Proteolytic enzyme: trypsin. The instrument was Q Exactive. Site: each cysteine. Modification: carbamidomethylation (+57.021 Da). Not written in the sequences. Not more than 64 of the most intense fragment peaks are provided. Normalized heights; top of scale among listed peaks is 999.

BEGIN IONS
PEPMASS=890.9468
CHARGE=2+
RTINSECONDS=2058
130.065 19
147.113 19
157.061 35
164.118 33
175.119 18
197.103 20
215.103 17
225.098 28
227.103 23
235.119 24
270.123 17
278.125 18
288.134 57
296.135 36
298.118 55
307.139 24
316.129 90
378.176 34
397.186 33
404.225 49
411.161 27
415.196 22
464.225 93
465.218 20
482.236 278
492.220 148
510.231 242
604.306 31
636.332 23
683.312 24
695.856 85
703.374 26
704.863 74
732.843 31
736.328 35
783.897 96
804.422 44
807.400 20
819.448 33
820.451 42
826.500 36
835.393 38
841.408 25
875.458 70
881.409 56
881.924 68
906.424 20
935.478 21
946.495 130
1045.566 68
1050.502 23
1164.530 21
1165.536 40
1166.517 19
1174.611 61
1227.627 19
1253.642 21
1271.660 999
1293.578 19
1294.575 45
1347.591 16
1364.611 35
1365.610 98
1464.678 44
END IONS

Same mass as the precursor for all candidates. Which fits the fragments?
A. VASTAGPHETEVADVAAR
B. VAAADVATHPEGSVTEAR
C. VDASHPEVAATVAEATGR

Choice C (VDASHPEVAATVAEATGR).

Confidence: 0.99
Matched peaks:
m/z 175.119: y1
m/z 197.103: internal SH-CO
m/z 215.103: b2
m/z 225.098: internal SH
m/z 227.103: internal PE
m/z 235.119: internal HP
m/z 278.125: internal ASH-H2O
m/z 296.135: internal ASH
m/z 404.225: y4
m/z 411.161: internal DASH
m/z 482.236: a5
m/z 492.220: b5-H2O
m/z 510.231: b5
m/z 604.306: y6
m/z 636.332: y13^2+
m/z 695.856: y14-H2O^2+
m/z 703.374: y7
m/z 704.863: y14^2+
m/z 736.328: b7
m/z 783.897: y16^2+
m/z 804.422: y8
m/z 807.400: a8
m/z 835.393: b8
m/z 841.408: y17^2+
m/z 875.458: y9
m/z 906.424: b9
m/z 946.495: y10
m/z 1045.566: y11
m/z 1174.611: y12
m/z 1253.642: y13-H2O
m/z 1271.660: y13